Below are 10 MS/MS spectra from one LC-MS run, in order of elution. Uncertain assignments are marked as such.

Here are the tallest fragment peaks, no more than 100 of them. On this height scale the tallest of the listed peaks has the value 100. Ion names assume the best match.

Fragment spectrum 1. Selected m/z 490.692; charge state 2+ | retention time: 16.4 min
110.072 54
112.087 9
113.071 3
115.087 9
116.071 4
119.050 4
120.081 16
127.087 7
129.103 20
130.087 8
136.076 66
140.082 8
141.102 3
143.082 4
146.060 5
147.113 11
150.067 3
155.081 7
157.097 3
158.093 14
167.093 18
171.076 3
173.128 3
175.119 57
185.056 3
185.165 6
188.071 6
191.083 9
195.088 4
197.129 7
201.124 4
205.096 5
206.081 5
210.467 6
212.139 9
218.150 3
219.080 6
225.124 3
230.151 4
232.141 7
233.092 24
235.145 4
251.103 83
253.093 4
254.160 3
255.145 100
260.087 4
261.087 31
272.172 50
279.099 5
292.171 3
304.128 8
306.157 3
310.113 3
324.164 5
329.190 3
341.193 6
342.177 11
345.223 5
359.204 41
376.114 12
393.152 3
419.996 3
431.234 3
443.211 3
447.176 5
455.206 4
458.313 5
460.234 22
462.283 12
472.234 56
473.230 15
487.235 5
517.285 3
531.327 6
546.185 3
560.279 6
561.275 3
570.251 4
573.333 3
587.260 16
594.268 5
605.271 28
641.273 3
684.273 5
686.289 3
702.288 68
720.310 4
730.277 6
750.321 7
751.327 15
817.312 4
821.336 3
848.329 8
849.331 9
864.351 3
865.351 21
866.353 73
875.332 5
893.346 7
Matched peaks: no assignments
Rank 1: no confident match

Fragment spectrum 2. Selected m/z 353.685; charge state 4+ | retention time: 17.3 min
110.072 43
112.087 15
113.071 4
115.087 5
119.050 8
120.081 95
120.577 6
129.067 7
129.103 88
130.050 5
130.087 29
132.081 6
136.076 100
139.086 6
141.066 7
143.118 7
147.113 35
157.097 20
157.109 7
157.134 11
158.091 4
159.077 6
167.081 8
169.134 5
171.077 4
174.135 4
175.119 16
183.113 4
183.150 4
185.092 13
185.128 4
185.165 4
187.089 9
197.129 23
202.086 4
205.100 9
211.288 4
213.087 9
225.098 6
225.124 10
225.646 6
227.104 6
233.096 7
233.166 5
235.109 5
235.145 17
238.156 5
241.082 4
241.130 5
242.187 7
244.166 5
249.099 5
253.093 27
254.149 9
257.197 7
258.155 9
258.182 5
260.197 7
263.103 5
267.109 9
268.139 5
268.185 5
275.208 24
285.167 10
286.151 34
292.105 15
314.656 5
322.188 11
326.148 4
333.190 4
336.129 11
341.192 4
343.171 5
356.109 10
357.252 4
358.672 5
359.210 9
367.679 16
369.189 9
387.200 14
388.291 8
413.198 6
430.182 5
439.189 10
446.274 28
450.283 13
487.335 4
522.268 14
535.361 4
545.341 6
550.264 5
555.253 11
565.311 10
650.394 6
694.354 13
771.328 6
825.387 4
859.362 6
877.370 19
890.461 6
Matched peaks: no assignments
Rank 1: not identified

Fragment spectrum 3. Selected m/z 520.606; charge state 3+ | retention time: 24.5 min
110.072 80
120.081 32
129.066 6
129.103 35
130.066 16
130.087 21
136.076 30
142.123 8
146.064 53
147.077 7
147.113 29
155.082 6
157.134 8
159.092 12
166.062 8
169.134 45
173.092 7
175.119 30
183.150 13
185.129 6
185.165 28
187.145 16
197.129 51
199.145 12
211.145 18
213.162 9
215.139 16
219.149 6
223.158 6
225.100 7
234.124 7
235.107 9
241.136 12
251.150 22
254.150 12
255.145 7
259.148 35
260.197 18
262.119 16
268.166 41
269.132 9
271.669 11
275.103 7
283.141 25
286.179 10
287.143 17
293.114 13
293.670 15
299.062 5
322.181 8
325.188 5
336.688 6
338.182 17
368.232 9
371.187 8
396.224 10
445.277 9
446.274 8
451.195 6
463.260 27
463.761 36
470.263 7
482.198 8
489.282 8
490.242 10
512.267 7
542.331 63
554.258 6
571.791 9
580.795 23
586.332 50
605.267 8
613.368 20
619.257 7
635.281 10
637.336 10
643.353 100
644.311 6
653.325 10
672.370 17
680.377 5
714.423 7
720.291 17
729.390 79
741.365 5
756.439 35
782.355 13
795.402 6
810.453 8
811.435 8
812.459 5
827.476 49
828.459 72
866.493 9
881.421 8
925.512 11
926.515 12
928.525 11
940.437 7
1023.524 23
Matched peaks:
- 147.113: y1 +K
- 260.197: y2 +L
- 445.277: y4 +GQ
- 542.331: y5 +P
- 271.669: y5 2+
- 1023.524: y9
- 512.267: y9 2+
- 580.795: y10 2+ +H
- 637.336: y11 2+ +L
- 287.143: b2 +(+26.02)-M(+15.99)L
- 881.421: b7
- 129.103: y1-H2O
- 130.087: y1-NH3
- 571.791: y10-H2O 2+
- 269.132: b2-H2O
- 146.064: a1
- 259.148: a2
- 283.141: int PGQ
- 338.182: int LHS
- 396.224: int PGQL
- 482.198: int HSEQ
- 110.072: imm H
Rank 1: (+26.02)-M(+15.99)LLHSEQHPGQLK
Match confidence: moderate, 70%
Next best: none found

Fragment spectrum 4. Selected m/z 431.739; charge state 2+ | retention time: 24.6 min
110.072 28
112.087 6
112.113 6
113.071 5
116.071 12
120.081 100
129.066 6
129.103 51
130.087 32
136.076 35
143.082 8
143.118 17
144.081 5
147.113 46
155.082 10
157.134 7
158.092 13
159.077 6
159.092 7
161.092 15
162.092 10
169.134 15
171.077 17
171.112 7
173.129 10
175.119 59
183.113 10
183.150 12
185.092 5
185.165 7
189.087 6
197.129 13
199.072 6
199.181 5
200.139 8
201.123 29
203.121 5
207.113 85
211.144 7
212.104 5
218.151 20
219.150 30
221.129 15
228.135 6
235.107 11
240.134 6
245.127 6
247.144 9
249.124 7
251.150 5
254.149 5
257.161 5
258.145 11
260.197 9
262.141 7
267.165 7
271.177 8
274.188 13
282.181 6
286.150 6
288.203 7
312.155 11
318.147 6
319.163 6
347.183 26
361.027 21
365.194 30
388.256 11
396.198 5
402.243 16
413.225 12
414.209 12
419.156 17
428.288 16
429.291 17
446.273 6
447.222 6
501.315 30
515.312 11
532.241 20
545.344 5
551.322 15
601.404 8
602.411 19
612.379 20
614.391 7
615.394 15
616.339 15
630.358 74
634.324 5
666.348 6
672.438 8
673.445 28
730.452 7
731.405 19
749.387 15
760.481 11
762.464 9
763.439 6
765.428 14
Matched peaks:
- 147.113: y1 +K
- 218.151: y2 +A
- 388.256: y4 +GL
- 551.322: y5 +Y
- 666.348: y6 +D
- 197.129: b2 +(+26.02)-LG
- 312.155: b3 +D
- 532.241: b5 +YG
- 129.103: y1-H2O
- 130.087: y1-NH3
- 200.139: y2-H2O
- 201.123: y2-NH3
- 112.113: a1
- 169.134: a2
- 136.076: imm Y
Rank 1: (+26.02)-LGDYGLAK
Match confidence: moderate, 70%
Next best: none found

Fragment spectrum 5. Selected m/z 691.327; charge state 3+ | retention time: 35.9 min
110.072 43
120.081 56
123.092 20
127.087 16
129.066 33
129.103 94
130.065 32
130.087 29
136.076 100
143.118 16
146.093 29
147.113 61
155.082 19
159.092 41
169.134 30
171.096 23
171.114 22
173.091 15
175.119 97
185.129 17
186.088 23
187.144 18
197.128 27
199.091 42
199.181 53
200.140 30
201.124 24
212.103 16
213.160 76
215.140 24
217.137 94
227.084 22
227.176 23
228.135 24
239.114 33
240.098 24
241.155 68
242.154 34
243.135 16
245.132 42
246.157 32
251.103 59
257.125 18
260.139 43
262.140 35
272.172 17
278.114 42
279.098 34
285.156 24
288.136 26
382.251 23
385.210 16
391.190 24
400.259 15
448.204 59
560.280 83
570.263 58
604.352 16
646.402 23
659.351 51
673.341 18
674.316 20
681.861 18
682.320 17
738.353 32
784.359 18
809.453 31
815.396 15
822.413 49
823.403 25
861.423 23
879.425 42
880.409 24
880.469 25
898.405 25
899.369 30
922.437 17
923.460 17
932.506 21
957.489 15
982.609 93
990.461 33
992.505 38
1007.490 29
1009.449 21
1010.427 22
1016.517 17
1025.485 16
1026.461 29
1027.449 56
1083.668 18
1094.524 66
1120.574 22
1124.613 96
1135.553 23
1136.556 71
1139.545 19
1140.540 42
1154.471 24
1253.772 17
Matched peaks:
- 147.113: y1 +K
- 861.423: y7
- 990.461: y8 +E
- 784.359: b12 2+
- 898.405: b14 2+ +ID
- 129.103: y1-H2O
- 130.087: y1-NH3
- 682.320: y11-H2O 2+
- 136.076: imm Y
- 159.092: imm W
Rank 1: WYSPRDYIEEEVIDEK at M+1
Match confidence: low, 60%
Next best: none found

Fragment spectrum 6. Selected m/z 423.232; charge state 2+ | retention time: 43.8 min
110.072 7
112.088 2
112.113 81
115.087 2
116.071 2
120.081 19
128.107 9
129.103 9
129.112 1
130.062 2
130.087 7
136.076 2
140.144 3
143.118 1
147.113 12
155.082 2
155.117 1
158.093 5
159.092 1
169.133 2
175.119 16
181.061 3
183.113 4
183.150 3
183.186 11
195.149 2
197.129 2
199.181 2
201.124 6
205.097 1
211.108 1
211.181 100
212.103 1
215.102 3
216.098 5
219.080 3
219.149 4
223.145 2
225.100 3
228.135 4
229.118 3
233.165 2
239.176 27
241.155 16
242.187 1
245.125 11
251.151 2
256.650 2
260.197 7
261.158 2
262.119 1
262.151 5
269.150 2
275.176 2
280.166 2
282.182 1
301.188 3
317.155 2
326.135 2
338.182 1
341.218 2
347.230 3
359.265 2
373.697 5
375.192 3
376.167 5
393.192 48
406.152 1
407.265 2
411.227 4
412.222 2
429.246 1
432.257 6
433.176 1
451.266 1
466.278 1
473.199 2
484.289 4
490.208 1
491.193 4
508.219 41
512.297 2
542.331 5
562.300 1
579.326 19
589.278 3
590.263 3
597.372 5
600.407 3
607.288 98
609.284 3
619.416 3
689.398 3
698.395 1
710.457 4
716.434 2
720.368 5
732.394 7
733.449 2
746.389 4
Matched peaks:
- 175.119: y1 +R
- 262.151: y2 +S
- 393.192: y3 +M
- 508.219: y4 +D
- 607.288: y5 +V
- 720.368: y6 +L
- 239.176: b2 +(+26.02)-VL
- 158.093: y1-NH3
- 245.125: y2-NH3
- 376.167: y3-NH3
- 490.208: y4-H2O
- 491.193: y4-NH3
- 589.278: y5-H2O
- 590.263: y5-NH3
- 211.181: a2
- 215.102: int VD
- 219.080: int MS
- 433.176: int VDMS
- 112.088: imm R-NH3
- 129.112: imm R
Rank 1: (+26.02)-VLVDMSR
Match confidence: moderate, 80%
Next best: none found

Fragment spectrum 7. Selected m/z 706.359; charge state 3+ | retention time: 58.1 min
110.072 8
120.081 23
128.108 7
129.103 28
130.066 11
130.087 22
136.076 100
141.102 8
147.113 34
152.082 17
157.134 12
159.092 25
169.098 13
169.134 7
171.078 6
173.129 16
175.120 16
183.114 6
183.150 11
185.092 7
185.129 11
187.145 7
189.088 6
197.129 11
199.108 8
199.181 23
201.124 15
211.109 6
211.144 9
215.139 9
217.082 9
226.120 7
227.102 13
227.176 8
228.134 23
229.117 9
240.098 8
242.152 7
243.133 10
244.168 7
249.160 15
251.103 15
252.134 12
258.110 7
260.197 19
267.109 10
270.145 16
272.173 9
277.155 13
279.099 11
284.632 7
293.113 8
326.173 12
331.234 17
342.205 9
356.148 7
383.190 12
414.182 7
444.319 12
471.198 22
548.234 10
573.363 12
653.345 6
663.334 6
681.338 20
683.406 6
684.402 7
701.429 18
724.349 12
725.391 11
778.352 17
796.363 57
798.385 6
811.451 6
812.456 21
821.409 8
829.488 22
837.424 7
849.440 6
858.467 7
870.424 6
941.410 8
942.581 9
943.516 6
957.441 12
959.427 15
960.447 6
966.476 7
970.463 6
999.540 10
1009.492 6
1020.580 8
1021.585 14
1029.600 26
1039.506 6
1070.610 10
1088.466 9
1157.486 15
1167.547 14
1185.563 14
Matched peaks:
- 147.113: y1 +K
- 260.197: y2 +L
- 331.234: y3 +A
- 444.319: y4 +L
- 573.363: y5 +E
- 701.429: y6 +Q
- 829.488: y7 +Q
- 1029.600: y9 +SL
- 267.109: b2 +(+42.01)-HS
- 414.182: b3 +F
- 471.198: b4 +G
- 284.632: b5 2+ +P
- 681.338: b6 +L
- 796.363: b7 +D
- 959.427: b8 +Y
- 1088.466: b9 +E
- 129.103: y1-H2O
- 130.087: y1-NH3
- 683.406: y6-H2O
- 684.402: y6-NH3
- 342.205: y6-H2O 2+
- 812.456: y7-NH3
- 663.334: b6-H2O
- 778.352: b7-H2O
- 941.410: b8-H2O
- 1157.486: b10-H2O
- 152.082: a1
- 653.345: a6
- 157.134: int LA-CO
- 173.129: int SL-CO
- 183.114: int SL-H2O
- 183.150: int PL-CO
- 185.129: int LA
- 189.088: int ES-CO
- 201.124: int SL
- 211.144: int PL
- 215.139: int EL-CO
- 217.082: int ES
- 229.117: int LD
- 240.098: int QE-H2O
- 242.152: int LQ
- 243.133: int EL
- 251.103: int DY-CO
- 258.110: int QE
- 279.099: int DY
- 293.113: int YE
- 326.173: int PLD
- 383.190: int GPLD
- 110.072: imm H
- 120.081: imm F
- 136.076: imm Y
Rank 1: (+42.01)-HSFGPLDYESLQQELALK
Match confidence: moderate, 80%
Next best: none found

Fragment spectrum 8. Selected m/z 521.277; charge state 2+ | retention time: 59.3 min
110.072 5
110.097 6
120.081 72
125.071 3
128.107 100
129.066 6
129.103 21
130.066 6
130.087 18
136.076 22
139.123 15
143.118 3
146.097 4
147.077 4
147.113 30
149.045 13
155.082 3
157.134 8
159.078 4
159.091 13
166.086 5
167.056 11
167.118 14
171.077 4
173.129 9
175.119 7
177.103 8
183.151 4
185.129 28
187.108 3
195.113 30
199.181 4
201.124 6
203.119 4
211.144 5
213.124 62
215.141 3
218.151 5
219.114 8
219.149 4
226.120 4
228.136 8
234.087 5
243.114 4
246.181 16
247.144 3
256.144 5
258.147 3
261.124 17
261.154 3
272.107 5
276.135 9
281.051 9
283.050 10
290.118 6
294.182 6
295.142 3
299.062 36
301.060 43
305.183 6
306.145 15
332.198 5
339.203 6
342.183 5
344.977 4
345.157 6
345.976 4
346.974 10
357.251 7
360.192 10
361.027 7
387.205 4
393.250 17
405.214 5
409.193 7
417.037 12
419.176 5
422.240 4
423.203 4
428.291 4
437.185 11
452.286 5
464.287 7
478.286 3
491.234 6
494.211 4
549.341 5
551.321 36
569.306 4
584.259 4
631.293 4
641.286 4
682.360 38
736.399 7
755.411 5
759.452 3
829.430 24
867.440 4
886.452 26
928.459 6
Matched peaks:
- 147.113: y1 +K
- 246.181: y2 +V
- 393.250: y3 +F
- 464.287: y4 +A
- 551.321: y5 +S
- 682.360: y6 +M
- 829.430: y7 +F
- 886.452: y8 +G
- 213.124: b2 +(+42.01)-LG
- 360.192: b3 +F
- 491.234: b4 +M
- 129.103: y1-H2O
- 130.087: y1-NH3
- 195.113: b2-H2O
- 342.183: b3-H2O
- 631.293: b6-H2O
- 128.107: a1
- 185.129: a2
- 332.198: a3
- 159.078: int SA
- 219.114: int AF
- 219.149: int FV-CO
- 247.144: int FV
- 272.107: int MSA-H2O
- 290.118: int MSA
- 306.145: int SAF
- 405.214: int SAFV
- 437.185: int FMSA
- 120.081: imm F
Rank 1: (+42.01)-LGFMSAFVK
Match confidence: moderate, 80%
Next best: none found

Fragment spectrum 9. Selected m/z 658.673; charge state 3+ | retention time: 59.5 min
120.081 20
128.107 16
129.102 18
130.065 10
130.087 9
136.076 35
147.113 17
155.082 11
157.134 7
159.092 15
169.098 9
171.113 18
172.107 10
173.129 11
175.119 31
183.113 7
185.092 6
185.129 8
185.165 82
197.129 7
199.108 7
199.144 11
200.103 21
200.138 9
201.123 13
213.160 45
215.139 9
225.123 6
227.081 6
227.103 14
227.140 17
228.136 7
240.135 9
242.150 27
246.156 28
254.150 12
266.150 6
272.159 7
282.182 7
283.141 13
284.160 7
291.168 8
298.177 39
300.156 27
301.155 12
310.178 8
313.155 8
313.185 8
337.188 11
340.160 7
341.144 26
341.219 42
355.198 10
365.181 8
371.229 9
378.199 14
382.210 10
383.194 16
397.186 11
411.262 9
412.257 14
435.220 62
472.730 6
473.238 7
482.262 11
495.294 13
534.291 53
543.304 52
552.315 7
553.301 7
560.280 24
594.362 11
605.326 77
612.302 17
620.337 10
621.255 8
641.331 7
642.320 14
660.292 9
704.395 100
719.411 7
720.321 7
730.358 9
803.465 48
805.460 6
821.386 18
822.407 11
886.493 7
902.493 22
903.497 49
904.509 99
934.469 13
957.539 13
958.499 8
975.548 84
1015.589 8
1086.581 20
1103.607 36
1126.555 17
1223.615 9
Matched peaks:
- 147.113: y1 +K
- 310.178: y2 +Y
- 473.238: y3 +Y
- 730.358: y5 +WA
- 1126.555: y9
- 1223.615: y10 +P
- 612.302: y10 2+
- 227.140: b2 +(+42.01)-LA
- 298.177: b3 +A
- 411.262: b4 +L
- 129.102: y1-H2O
- 130.087: y1-NH3
- 128.107: a1
- 199.144: a2
- 136.076: imm Y
- 159.092: imm W
Rank 1: (+42.01)-LAALPENPPAIDWAYYK
Match confidence: low, 40%
Next best: none found

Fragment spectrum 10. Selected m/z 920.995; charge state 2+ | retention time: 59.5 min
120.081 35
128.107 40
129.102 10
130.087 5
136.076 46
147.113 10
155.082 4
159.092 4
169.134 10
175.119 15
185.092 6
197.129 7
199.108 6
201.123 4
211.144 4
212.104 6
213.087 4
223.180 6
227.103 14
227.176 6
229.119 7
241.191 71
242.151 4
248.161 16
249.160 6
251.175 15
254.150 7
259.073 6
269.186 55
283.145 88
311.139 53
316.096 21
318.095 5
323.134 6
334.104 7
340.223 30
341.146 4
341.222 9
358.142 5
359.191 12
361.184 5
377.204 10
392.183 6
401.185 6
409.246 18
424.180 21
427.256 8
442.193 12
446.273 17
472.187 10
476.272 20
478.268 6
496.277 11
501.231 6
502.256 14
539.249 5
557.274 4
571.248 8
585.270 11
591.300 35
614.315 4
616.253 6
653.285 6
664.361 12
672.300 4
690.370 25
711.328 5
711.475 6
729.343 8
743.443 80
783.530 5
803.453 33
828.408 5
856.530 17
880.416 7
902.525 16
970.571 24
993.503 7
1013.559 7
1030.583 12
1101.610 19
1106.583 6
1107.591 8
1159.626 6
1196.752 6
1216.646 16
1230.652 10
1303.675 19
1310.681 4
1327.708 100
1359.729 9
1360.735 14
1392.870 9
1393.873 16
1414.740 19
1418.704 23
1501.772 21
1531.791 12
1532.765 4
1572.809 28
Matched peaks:
- 175.119: y1 +R
- 446.273: y4 +SAL
- 743.443: y7 +PTV
- 856.530: y8 +L
- 970.571: y9 +N
- 1101.610: y10 +M
- 1230.652: y11 +E
- 1327.708: y12 +P
- 664.361: y12 2+
- 1414.740: y13 +S
- 1501.772: y14 +S
- 1572.809: y15 +A
- 269.186: b2 +(+42.01)-II
- 340.223: b3 +A
- 427.256: b4 +S
- 1310.681: y12-NH3
- 251.175: b2-H2O
- 409.246: b4-H2O
- 496.277: b5-H2O
- 128.107: a1
- 241.191: a2
- 358.142: int PEM
- 359.191: int IASS
- 472.187: int PEMN
- 585.270: int PEMNL
Rank 1: (+42.01)-IIASSPEMNLPTVSALR
Match confidence: moderate, 70%
Next best: none found

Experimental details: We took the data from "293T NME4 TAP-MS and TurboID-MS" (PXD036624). This one is from Homo sapiens. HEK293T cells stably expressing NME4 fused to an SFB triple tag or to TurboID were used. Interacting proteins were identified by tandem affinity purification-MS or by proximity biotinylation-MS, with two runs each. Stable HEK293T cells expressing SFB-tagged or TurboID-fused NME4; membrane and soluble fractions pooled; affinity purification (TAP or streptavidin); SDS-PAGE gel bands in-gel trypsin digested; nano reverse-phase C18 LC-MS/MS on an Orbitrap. Recorded for this sample: strain: HEK293T; material: cells; treatment: bait: NME4. Enzyme used for proteolysis: trypsin. MS/MS on Q Exactive HF, fragmentation by HCD.